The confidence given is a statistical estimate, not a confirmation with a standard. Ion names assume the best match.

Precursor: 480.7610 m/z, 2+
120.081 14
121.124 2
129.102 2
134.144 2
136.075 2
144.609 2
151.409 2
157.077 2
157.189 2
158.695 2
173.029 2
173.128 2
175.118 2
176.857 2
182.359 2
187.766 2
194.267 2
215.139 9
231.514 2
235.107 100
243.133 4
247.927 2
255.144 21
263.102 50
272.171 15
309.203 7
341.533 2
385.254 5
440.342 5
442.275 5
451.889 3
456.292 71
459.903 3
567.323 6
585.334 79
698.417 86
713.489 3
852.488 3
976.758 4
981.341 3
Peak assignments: 235.107 is a2; 698.417 is y6; 585.334 is y5; 456.292 is y4; 263.102 is b2; 255.144 is y2-NH3; 272.171 is y2; 120.081 is imm F; 215.139 is internal LE-CO; 567.323 is y5-H2O; 385.254 is y3; 243.133 is internal LE; 175.118 is y1
Best hit: DFLEALPR, secure
Mods: none
Formula: C44H69N11O13
Calculated monoisotopic mass: 959.5076 Da
Matched intensity: 87%
Backbone bonds with an ion: 6 of 7
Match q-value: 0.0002

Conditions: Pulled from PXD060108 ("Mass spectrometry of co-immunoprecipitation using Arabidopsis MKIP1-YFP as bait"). Taxonomy: Arabidopsis thaliana. The sample: strain: Col-0; extract: anti-YFP co-immunoprecipitate. The digesting enzyme was trypsin. The data come from Q Exactive. Fragment peaks have been charge-reduced to 1+ wherever their charge could be determined.